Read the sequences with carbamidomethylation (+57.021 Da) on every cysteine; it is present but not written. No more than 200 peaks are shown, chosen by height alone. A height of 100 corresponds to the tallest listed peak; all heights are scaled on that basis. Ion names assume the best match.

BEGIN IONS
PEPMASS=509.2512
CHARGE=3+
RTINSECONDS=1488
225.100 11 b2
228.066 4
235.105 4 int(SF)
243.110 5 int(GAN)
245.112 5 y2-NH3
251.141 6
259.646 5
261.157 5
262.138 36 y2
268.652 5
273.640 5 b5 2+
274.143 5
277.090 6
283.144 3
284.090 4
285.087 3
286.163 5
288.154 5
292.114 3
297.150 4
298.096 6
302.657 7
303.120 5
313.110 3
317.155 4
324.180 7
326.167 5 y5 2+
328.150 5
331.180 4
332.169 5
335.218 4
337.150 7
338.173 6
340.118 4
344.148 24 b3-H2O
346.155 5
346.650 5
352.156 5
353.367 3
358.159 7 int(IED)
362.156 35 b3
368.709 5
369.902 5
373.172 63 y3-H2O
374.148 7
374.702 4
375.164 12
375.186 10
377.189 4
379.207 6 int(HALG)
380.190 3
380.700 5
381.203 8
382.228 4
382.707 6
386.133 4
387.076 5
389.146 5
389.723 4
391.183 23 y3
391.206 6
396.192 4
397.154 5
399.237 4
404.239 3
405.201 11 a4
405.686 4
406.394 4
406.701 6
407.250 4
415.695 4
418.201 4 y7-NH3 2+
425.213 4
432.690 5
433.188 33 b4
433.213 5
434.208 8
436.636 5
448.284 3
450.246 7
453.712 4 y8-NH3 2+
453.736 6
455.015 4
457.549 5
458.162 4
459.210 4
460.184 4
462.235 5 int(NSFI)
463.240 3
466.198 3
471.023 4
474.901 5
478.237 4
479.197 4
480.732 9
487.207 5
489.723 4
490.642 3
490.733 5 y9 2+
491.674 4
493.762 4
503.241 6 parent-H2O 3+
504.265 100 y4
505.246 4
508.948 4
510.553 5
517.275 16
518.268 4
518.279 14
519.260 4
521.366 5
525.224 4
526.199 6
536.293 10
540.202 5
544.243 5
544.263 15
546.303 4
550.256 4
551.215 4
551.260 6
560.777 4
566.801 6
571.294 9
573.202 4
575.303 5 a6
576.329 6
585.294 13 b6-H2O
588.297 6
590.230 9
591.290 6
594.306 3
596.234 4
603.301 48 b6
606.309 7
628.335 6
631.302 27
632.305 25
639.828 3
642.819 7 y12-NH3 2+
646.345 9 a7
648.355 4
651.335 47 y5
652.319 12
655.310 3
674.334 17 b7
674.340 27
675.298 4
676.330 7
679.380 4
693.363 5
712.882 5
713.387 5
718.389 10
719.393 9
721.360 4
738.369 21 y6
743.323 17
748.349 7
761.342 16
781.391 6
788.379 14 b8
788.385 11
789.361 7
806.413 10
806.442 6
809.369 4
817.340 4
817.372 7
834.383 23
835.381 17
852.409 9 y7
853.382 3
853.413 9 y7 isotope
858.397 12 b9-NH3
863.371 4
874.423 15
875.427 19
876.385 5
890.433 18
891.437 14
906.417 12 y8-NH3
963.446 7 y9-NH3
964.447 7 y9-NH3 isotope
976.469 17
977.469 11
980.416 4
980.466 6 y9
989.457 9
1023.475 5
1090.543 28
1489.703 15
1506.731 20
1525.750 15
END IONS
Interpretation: SHHALGANSFIEDK [99%]
Elemental formula: C66H100N20O22 | Share of listed intensity explained: 37% | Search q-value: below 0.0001 | Protein's organism: Caulobacter vibrioides
Probably co-isolated: ERLHDLEDLNDR (3+), giving 399.237 [b3], 517.275 [y4], 536.293 [b4], 761.342 [y6], 874.423 [y7], 989.457 [y8]

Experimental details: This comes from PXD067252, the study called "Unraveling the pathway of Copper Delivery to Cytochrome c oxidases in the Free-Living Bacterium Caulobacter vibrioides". The origin of the sample is Caulobacter vibrioides NA1000. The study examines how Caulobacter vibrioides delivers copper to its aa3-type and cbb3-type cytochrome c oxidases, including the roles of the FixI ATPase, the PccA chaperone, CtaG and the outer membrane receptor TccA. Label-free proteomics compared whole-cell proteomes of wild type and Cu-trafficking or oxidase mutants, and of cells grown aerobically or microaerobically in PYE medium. Sample conditions: strain: NA1000; material: whole cells. The peptides result from digestion with trypsin. Mass spectrometer: timsTOF Pro.